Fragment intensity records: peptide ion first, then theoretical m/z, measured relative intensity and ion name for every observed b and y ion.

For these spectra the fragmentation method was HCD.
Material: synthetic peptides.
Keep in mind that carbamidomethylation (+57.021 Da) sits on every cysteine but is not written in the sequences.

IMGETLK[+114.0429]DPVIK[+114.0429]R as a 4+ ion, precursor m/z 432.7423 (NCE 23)
175.119 6 y1
245.132 19 b2
265.674 10 y3²⁺
363.735 62 y5²⁺
417.257 49 y2
421.248 11 y6²⁺
431.196 7 b4
433.258 75 y9³⁺
495.279 9 y11³⁺
501.750 18 b8²⁺
530.341 100 y3
532.244 9 b5
538.959 22 y12³⁺
542.317 34 y7²⁺
550.276 5 b9²⁺
598.859 10 y8²⁺
599.810 9 b10²⁺
629.409 8 y4
645.328 7 b6
649.383 15 y9²⁺
713.904 8 y10²⁺
726.462 18 y5
742.415 12 y11²⁺
841.489 5 y6
1002.492 6 b8

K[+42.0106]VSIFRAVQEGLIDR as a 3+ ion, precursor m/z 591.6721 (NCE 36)
175.119 12 y1
270.181 4 b2
357.213 2 b3
573.336 8 y5
578.825 2 y10²⁺
617.366 5 b5
652.359 14 y11²⁺
702.378 5 y6
708.902 7 y12²⁺
752.418 100 y13²⁺
801.952 22 y14²⁺
830.437 5 y7
844.504 1 b7
929.505 3 y8
943.572 1 b8
1000.542 5 y9

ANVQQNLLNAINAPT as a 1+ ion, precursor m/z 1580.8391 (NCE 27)
217.118 1 y2
413.214 2 b4
541.273 4 b5
655.316 8 b6
700.362 3 y7
768.400 28 b7
813.446 4 y8
881.484 28 b8
995.527 16 b9
1040.573 3 y10
1066.564 68 b10
1179.648 34 b11
1293.691 15 b12
1364.728 100 b13

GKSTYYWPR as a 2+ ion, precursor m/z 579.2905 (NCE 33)
175.119 12 y1
186.124 46 b2
272.172 20 y2
273.156 8 b3
374.203 4 b4
458.251 15 y3
537.267 2 b5
550.780 5 y8²⁺
621.314 28 y4
784.378 33 y5
885.425 35 y6
972.457 100 y7

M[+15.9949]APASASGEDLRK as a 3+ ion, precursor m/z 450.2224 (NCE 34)
147.113 18 y1
208.653 8 y3²⁺
219.080 44 b2
266.166 14 y4²⁺
303.214 14 y2
330.687 2 y5²⁺
359.198 18 y6²⁺
387.170 4 b4
402.714 36 y7²⁺
416.298 100 y3
438.233 16 y8²⁺
474.202 6 b5
481.749 32 y9²⁺
517.267 28 y10²⁺
531.325 56 y4
565.794 50 y11²⁺
601.312 8 y12²⁺
660.367 22 y5
717.389 72 y6
804.421 76 y7
875.458 34 y8
962.490 94 y9
1033.527 52 y10

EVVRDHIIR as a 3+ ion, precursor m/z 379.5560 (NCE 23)
175.119 10 y1
201.147 7 y3²⁺
229.118 8 b2
269.677 24 y4²⁺
288.203 48 y2
327.190 4 y5²⁺
368.690 13 b6²⁺
401.287 46 y3
405.241 18 y6²⁺
425.233 2 b7²⁺
454.775 100 y7²⁺
481.775 1 b8²⁺
504.309 20 y8²⁺
538.346 2 y4
599.315 3 b5
653.373 1 y5
736.374 5 b6

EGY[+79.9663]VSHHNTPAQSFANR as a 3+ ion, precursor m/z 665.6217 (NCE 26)
175.119 3 y1
187.071 3 b2
289.162 3 y2
360.199 9 y3
361.683 3 y6²⁺
430.101 11 b3
445.728 100 y8²⁺
496.251 9 y9²⁺
502.685 11 b8²⁺
507.267 16 y4
529.169 3 b4
553.209 38 b9²⁺
594.299 54 y5
601.735 2 b10²⁺
621.802 14 y11²⁺
637.253 19 b11²⁺
690.332 10 y12²⁺
701.283 13 b12²⁺
722.358 39 y6
733.848 21 y13²⁺
744.799 2 b13²⁺
753.260 3 b6
783.382 16 y14²⁺
793.395 20 y7
890.448 86 y8
904.897 8 y15²⁺
910.873 1 b16²⁺
933.408 6 y16²⁺
991.496 8 y9
1004.362 3 b8

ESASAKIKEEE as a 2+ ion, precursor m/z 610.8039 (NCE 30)
148.060 33 y1
217.082 33 b2
277.103 27 y2
288.119 33 b3
467.248 53 y8²⁺
502.767 93 y9²⁺
534.241 33 y4
537.277 47 b10²⁺
546.283 100 y10²⁺
647.325 40 y5
775.420 53 y6
846.457 53 y7
933.489 47 y8
1004.526 47 y9

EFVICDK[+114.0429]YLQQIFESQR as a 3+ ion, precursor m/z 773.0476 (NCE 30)
175.119 7 y1
277.118 57 b2
303.178 5 y2
333.664 2 y5²⁺
376.187 25 b3
390.210 28 y3
454.235 1 y7²⁺
489.271 4 b4
519.252 28 y4
649.301 4 b5
666.321 100 y5
705.840 1 b10²⁺
764.328 1 b6
769.869 2 b11²⁺
777.407 5 y11²⁺
779.405 50 y6
826.411 2 b12²⁺
834.921 5 y12²⁺
907.463 52 y7
914.936 18 y13²⁺
964.467 1 b14²⁺
971.478 11 y14²⁺
1021.012 5 y15²⁺
1035.522 37 y8
1148.606 16 y9
1169.530 3 b8
1282.614 2 b9
1311.669 10 y10
1668.834 1 y12

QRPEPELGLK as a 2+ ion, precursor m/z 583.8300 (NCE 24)
147.113 77 y1
260.197 21 y2
285.167 51 b2
317.218 44 y3
425.725 4 b7²⁺
430.302 95 y4
454.235 42 b8²⁺
510.777 24 b9²⁺
511.262 65 b4
656.398 65 y6
737.358 100 b6
850.442 32 b7
882.493 73 y8
907.463 88 b8
1020.547 89 b9

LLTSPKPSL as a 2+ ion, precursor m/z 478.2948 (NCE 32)
132.102 22 y1
219.134 5 y2
227.175 54 b2
271.171 8 y5²⁺
314.687 2 y6²⁺
316.187 90 y3
328.223 7 b3
412.747 17 b8²⁺
444.282 19 y4
541.334 89 y5
628.366 35 y6
729.414 100 y7
842.498 14 y8

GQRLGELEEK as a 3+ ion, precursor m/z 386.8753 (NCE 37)
147.113 100 y1
171.598 21 b3²⁺
186.087 22 b2
259.645 4 y4²⁺
276.155 58 y2
321.172 6 b6²⁺
342.188 64 b3
405.198 23 y3
455.272 21 b4
487.269 4 y8²⁺
512.294 37 b5
518.282 28 y4
641.337 43 b6
647.325 4 y5
704.346 9 y6

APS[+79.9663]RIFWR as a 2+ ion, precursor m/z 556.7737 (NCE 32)
169.097 14 b2
175.119 100 y1
361.198 24 y2
389.230 90 y5²⁺
605.281 4 b5
621.351 48 y4
777.452 10 y5
944.450 5 y6

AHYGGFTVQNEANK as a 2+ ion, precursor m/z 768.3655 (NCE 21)
209.103 100 b2
372.167 40 b3
1164.564 40 y11
1327.628 80 y12